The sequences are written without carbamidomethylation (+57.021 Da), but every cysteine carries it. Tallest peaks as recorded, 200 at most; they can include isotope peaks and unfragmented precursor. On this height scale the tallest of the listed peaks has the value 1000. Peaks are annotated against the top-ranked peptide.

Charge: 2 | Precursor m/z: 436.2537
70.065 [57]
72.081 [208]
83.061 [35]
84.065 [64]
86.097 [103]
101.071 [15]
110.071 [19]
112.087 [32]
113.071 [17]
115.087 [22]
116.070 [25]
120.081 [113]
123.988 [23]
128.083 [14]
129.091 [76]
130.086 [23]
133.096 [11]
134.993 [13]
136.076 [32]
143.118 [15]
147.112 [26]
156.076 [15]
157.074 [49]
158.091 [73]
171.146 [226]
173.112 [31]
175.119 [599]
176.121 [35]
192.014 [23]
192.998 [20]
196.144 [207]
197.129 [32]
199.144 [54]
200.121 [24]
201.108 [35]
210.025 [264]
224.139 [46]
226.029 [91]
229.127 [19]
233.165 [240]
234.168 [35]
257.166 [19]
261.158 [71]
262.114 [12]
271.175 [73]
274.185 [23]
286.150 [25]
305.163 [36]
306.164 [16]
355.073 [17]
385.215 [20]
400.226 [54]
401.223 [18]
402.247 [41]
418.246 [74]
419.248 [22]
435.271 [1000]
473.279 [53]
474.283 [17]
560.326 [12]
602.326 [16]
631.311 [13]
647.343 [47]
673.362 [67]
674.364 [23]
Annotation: 175.12 [y1], 402.25 [y3], 473.28 [y4], 602.33 [y5], 673.36 [y6], 199.14 [b2], 158.09 [y1-NH3], 286.15 [y2-NH3], 72.08 [imm V], 101.07 [imm Q], 112.09 [imm R-NH3], 176.12 [y1 isotope], 474.28 [y4 isotope], 674.36 [y6 isotope]
Rank 1: VVAEAVQR [99%]
Mods: none
Elemental formula: C37H66N12O12
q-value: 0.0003
Protein match: UvrABC system protein C (uvrC, Q04LQ9)
Residues: 579-586
Measured neutral mass: 870.493 Da
Order not shown by the fragments: V6-Q7

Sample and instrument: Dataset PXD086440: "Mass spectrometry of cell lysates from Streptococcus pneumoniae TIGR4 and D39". The study covers Streptococcus pneumoniae TIGR4 and Streptococcus pneumoniae D39. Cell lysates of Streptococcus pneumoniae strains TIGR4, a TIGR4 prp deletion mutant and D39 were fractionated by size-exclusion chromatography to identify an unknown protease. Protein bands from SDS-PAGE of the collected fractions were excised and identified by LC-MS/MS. Sample details: strain: TIGR4; genotype: wild type; material: cell lysate; extract: size-exclusion fractions 4-5, >10 kDa, SDS-PAGE band. The peptides result from digestion with trypsin. MS/MS acquired on Q Exactive HF.